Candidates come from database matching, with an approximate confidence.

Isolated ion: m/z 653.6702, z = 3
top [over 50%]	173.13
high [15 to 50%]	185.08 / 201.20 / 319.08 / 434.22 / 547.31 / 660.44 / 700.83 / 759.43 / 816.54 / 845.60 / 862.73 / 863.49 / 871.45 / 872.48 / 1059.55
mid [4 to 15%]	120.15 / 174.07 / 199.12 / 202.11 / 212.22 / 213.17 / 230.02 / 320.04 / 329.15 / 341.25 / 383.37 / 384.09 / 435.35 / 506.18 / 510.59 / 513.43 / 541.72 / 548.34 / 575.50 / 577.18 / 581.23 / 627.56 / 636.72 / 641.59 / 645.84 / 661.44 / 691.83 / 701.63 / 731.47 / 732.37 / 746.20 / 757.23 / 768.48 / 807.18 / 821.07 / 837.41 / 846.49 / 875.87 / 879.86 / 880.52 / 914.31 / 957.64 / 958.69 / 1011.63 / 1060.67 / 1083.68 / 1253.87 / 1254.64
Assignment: SIQTEFGHTLNALIDSGR (near certain, 99%)
Modified residues: none
Calculated monoisotopic mass: 1957.9858 Da
Matched intensity: 48%
Cleavages seen: 12 of 17
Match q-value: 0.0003
Taxon: Methylorubrum extorquens
Neutral mass: 1957.989 Da
Stretches of unproven order: S1-I2, T4-E5, G7-H8, S16-R18
Explained peaks: y3 = 319.08, y4 = 434.22, y5 = 547.31, y6 = 660.44, y7 = 731.47, y8 = 845.60, y9 = 958.69, y10 = 1059.55, y12 = 1253.87, y12^2+ = 627.56, y13^2+ = 700.83, y16^2+ = 879.86, b2 = 201.20, b3 = 329.15, b15^2+ = 821.07, b12-18^2+ = 641.59, a2 = 173.13, immonium F = 120.15, y5 isotope = 548.34, y8 isotope = 846.49, y10 isotope = 1060.67

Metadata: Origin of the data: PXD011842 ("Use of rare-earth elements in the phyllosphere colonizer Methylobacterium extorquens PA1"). The sample was sourced from Methylorubrum extorquens PA1. Conditions of this sample: strain: PA1; material: bacterial cells. Digest: trypsin. Fragment spectra were generated by HCD and measured on Orbitrap Fusion. MS2 resolution: low (0.5 m/z tolerance).